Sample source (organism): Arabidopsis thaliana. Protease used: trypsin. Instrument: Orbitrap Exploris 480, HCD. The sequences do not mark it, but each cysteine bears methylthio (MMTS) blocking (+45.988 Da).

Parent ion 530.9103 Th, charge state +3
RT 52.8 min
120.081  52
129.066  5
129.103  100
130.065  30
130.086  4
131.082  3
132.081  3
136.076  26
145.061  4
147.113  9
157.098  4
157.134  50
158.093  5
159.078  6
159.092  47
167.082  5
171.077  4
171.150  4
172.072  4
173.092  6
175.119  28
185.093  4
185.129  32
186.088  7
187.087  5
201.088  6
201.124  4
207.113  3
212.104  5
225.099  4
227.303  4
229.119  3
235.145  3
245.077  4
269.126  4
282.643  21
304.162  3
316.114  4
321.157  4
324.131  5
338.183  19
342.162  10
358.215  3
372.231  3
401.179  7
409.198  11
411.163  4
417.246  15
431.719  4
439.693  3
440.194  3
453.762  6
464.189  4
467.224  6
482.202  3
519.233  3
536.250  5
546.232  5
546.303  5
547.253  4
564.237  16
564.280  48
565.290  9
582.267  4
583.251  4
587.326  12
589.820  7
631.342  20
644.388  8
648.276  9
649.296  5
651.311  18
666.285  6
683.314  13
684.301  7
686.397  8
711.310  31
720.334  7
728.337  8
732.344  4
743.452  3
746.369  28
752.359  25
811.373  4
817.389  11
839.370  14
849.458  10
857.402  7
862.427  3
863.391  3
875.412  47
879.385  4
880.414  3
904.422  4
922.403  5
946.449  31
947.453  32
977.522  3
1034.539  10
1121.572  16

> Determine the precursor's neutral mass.
M = (m/z − 1.00728) × 3 = 1589.709 Da.

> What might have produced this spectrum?
ERDYFQTSPEYR [confident, 99%]

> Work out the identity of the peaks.
175.12 [y1] | 338.18 [y2] | 467.22 [y3] | 564.28 [y4] | 282.64 [y4^2+] | 651.31 [y5] | 752.36 [y6] | 880.41 [y7] | 401.18 [b3] | 564.24 [b4] | 711.31 [b5] | 839.37 [b6] | 158.09 [y1-NH3] | 321.16 [y2-NH3] | 547.25 [y4-NH3] | 863.39 [y7-NH3] | 269.13 [b2-NH3] | 546.23 [b4-H2O] | 922.40 [b7-H2O] | 536.25 [a4] | 683.31 [a5] | 811.37 [a6] | 582.27 [RDYF internal] | 120.08 [imm(F)] | 136.08 [imm(Y)]

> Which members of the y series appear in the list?
y1, y2, y3, y4, y5, y6 and y7.

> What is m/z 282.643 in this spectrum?
m/z 282.643 is identified as y4^2+, representing the last 4 residues (PEYR), charge 2+.

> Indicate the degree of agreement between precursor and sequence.
-1.2 ppm, based on a calculated m/z of 530.9110.